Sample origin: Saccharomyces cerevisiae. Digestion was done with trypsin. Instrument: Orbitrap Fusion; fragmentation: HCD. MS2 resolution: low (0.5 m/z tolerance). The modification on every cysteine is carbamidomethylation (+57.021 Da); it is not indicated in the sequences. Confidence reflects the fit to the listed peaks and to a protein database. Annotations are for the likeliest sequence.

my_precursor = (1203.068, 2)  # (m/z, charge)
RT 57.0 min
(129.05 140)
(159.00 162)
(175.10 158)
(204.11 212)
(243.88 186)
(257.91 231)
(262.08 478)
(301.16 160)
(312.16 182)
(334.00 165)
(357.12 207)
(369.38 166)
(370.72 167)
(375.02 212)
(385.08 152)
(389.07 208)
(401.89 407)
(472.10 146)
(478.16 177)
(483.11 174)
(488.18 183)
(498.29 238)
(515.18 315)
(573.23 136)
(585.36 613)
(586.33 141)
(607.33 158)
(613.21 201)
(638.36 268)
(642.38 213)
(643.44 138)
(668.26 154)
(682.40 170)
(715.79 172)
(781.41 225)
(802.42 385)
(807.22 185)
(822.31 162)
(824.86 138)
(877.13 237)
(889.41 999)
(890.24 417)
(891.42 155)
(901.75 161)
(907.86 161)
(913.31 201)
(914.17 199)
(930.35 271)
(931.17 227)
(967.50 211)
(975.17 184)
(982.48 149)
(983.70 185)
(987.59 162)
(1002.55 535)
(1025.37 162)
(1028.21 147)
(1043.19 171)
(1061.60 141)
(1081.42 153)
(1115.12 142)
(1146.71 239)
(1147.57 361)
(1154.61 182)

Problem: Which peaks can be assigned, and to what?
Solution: 175.10 y1; 262.08 y2; 488.18 y4; 585.36 y5; 642.38 y6; 802.42 y7; 889.41 y8; 1002.55 y9; 1146.71 y11; 159.00 b2; 515.18 b5; 930.35 b9; 385.08 b4-NH3; 498.29 b5-NH3; 613.21 b6-NH3; 913.31 b9-NH3; 1025.37 b10-H2O; 586.33 y5 iso1; 890.24 y8 iso1

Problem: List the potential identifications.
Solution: {"SANELDDNALESGSISCGPLLSR": 0.99}

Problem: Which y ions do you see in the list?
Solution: y1, y2, y4, y5, y6, y7, y8, y9 and y11.